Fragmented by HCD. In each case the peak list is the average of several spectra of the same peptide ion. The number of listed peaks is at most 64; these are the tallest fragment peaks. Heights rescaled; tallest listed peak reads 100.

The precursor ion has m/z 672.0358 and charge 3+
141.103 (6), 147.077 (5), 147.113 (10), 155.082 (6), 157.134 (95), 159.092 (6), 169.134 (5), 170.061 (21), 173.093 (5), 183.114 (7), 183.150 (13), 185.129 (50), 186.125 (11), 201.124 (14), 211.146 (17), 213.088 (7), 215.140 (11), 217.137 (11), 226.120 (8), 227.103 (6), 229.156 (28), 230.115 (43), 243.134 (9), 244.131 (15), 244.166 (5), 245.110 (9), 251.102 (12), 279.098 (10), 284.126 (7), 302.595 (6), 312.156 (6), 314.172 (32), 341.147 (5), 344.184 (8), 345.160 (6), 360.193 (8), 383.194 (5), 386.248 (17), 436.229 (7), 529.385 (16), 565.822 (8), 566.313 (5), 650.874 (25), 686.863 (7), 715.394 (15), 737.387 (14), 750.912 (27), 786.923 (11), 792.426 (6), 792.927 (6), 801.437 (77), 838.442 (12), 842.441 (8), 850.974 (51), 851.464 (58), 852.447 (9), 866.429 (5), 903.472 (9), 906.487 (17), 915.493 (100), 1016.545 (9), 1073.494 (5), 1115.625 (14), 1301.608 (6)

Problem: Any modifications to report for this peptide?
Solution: None.

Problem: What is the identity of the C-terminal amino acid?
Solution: K (lysine).

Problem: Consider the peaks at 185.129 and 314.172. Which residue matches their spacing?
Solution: Between the peaks lies a gap of 129.043, matching glutamate (E), for which the residue mass is 129.043.

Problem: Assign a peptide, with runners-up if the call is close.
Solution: AIEVTAEGIGRDASDLLRK
Confidence in the match: 99%

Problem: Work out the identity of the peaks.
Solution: 147.113 y1, 529.385 y4, 565.822 y10 2+, 650.874 y12 2+, 715.394 y13 2+, 750.912 y14 2+, 801.437 y15 2+, 850.974 y16 2+, 915.493 y17 2+, 185.129 b2, 314.172 b3, 792.426 y15-H2O 2+, 792.927 y15-NH3 2+, 906.487 y17-H2O 2+, 157.134 a2, 155.082 internal-TA-H2O, 173.093 internal-TA, 183.114 internal-VT-H2O, 201.124 internal-VT, 215.140 internal-IE-CO, 243.134 internal-IE, 851.464 y16 2+ iso1

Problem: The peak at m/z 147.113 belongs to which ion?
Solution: m/z 147.113 is y1: the last residue (K), charge 1+.